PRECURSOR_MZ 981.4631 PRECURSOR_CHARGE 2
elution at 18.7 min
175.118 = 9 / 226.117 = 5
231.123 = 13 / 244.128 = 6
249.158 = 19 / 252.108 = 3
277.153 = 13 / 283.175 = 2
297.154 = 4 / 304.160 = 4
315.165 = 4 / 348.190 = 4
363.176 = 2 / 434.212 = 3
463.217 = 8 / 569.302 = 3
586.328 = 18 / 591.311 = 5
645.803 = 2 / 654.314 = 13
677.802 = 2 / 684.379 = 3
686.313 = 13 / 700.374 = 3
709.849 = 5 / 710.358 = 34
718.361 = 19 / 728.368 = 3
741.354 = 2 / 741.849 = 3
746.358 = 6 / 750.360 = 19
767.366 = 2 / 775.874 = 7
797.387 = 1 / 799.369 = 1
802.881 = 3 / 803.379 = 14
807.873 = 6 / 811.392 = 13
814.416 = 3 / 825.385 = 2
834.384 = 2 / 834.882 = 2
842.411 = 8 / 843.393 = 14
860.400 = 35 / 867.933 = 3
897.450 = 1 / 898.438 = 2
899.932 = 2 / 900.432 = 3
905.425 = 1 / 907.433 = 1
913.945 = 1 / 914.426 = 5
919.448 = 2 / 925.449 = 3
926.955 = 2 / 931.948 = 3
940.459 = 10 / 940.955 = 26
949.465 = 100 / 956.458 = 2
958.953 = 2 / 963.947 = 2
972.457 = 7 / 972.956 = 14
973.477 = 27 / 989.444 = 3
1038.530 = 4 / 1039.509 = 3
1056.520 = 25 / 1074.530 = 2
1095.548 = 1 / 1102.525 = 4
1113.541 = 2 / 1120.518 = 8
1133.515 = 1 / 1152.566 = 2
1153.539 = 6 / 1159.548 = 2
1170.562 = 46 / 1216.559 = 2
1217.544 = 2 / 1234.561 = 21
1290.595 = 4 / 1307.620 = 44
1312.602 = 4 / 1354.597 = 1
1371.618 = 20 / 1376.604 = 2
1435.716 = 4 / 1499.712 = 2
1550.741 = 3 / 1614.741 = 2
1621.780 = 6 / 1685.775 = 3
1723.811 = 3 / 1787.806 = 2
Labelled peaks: 175.118 = y1 | 304.160 = y2 | 586.328 = y4 | 746.358 = y5 | 803.379 = y6 | 860.400 = y7 | 973.477 = y8 | 1120.518 = y9 | 1234.561 = y10 | 1371.618 = y11 | 686.313 = y11++ | 1499.712 = y12 | 750.360 = y12++ | 1614.741 = y13 | 807.873 = y13++ | 1685.775 = y14 | 843.393 = y14++ | 899.932 = y15++ | 277.153 = b2 | 348.190 = b3 | 463.217 = b4 | 591.311 = b5 | 728.368 = b6 | 842.411 = b7 | 989.444 = b8 | 1102.525 = b9 | 1159.548 = b10 | 1376.604 = b12 | 1787.806 = b15 | 569.302 = y4-NH3 | 956.458 = y8-NH3 | 1056.520 = y9-CH4SO | 1170.562 = y10-CH4SO | 1217.544 = y10-NH3 | 1307.620 = y11-CH4SO | 1354.597 = y11-NH3 | 654.314 = y11-CH4SO++ | 677.802 = y11-NH3++ | 1435.716 = y12-CH4SO | 718.361 = y12-CH4SO++ | 741.354 = y12-H2O++ | 741.849 = y12-NH3++ | 1550.741 = y13-CH4SO | 775.874 = y13-CH4SO++ | 1621.780 = y14-CH4SO | 811.392 = y14-CH4SO++ | 834.384 = y14-H2O++ | 834.882 = y14-NH3++ | 867.933 = y15-CH4SO++ | 710.358 = b6-H2O | 825.385 = b7-NH3 | 925.449 = b8-CH4SO | 1038.530 = b9-CH4SO | 1095.548 = b10-CH4SO | 1312.602 = b12-CH4SO | 1723.811 = b15-CH4SO | 249.158 = a2 | 700.374 = a6 | 814.416 = a7 | 1074.530 = a9 | 949.465 = parent-CH4SO++ | 972.457 = parent-H2O++ | 972.956 = parent-NH3++ | 244.128 = internal DK | 252.108 = internal HN | 283.175 = internal PK[Carbamidomethyl] | 297.154 = internal K[Carbamidomethyl]E-H2O | 315.165 = internal K[Carbamidomethyl]E | 900.432 = y15++ iso1
Candidates, best first:
1. YIADKHNM[Oxidation]LGGC[Carbamidomethyl]PK[Carbamidomethyl]ER (70%)
2. other (30%)
Measured neutral mass: 1960.912 Da

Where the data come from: The sample comes from Mus musculus. Sample details: material: neutrophils; treatment: fMLP; bait GST-Rac1-G15A; extract: GST-Rac1-G15A pull-down, high-pH reversed-phase fractions. The digesting enzyme was trypsin. The measurements used Orbitrap Fusion Lumos as the mass spectrometer and HCD for fragmentation.